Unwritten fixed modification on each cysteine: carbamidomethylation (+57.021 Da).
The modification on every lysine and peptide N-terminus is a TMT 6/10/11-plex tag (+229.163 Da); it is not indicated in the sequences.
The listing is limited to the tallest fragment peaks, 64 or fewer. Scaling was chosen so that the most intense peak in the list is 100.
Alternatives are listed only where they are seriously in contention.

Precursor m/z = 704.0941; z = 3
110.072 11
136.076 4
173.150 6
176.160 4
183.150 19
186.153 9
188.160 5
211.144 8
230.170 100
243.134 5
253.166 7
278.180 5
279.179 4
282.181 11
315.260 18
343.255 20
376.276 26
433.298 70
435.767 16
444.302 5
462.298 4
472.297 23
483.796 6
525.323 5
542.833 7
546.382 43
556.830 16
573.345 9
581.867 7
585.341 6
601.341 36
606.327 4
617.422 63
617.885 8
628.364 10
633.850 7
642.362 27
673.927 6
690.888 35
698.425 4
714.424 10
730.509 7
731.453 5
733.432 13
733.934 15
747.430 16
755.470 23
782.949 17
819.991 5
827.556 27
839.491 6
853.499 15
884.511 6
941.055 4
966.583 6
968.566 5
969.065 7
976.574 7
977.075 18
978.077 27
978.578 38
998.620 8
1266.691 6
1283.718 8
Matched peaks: 183.150 is internal-PI-CO, 211.144 is internal-PI, 230.170 is whole tag, 243.134 is internal-EI, 282.181 is internal-PIA, 315.260 is a1, 343.255 is b1, 376.276 is y1, 433.298 is y2, 435.767 is b5++, 444.302 is a2, 472.297 is b2, 483.796 is b6-NH3++, 546.382 is y3, 556.830 is b7++, 573.345 is a3, 585.341 is b8++, 601.341 is b3, 617.422 is y4, 633.850 is b9-NH3++, 642.362 is b9++, 690.888 is b10++, 698.425 is precursor-NH3+++, 714.424 is b4, 730.509 is y5, 747.430 is b11++, 755.470 is y12++, 782.949 is b12++, 819.991 is y13++, 827.556 is y6, 839.491 is b13++, 853.499 is b5-NH3, 884.511 is y14++, 966.583 is b6-NH3, 998.620 is y8, 1266.691 is b9-NH3, 1283.718 is b9
Proposed peptide: IEEIRLEGNPIALGK
Confidence: confident, 99%
Mods: only the fixed ones | Monoisotopic mass: 2109.2563 Da | Mass error: +2.0 ppm | Intensity explained: 75% | Bonds covered: 13 of 14 | Protein: Mimecan (Ogn, Q62000) | Observed mass: 2109.260 Da | Stretches of unproven order: L6-E7

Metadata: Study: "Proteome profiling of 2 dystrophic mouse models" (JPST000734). Sample: Mus musculus. Recorded for this sample: strain: C57BL/6 background; material: tibialis anterior muscle; health: mixed: healthy and Duchenne muscular dystrophy models; time: 16 weeks of age; multiplexed genotypes: wild type, mdx, mdx52 (3 mice each); fraction: IEF fraction 61. The peptides result from digestion with trypsin. Data were collected with HCD fragmentation on Q Exactive.